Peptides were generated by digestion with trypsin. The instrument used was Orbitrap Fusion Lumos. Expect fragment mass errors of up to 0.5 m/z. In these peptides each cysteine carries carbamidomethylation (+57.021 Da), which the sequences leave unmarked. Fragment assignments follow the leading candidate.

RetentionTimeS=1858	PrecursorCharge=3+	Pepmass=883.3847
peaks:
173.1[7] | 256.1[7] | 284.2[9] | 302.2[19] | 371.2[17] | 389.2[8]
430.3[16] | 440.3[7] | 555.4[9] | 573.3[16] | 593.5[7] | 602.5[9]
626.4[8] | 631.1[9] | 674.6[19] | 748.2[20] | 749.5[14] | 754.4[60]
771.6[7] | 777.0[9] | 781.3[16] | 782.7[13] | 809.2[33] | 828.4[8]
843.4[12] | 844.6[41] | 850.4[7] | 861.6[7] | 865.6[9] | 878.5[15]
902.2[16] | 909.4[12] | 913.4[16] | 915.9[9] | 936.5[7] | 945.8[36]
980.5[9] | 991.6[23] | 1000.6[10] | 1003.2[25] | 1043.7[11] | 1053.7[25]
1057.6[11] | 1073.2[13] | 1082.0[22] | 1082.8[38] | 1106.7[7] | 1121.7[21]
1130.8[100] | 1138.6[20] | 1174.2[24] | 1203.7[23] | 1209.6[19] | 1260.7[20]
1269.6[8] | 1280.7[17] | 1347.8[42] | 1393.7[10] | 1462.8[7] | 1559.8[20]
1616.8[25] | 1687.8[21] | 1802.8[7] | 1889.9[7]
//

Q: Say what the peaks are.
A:
430.3 y3
593.5 y4
749.5 y5
878.5 y6
991.6 y7
1106.7 y8
1203.7 y9
602.5 y9^2
1260.7 y10
1347.8 y11
674.6 y11^2
1462.8 y12
1559.8 y13
1616.8 y14
809.2 y14^2
1687.8 y15
844.6 y15^2
1802.8 y16
902.2 y16^2
1889.9 y17
945.8 y17^2
1003.2 y18^2
1053.7 y19^2
1082.0 y20^2
1130.8 y21^2
754.4 y21^3
1174.2 y22^2
173.1 b2
302.2 b3
389.2 b4
861.6 y6-NH3
936.5 y17-H2O^2
1073.2 y20-H2O^2
1121.7 y21-H2O^2
284.2 b3-H2O
371.2 b4-H2O
626.4 b7-H2O
828.4 b9-H2O
631.1 y10^2 or y17^3

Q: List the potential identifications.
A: DGESPGTDSDAGPDSGPDIERYPWK
ID confidence: almost certain, 99%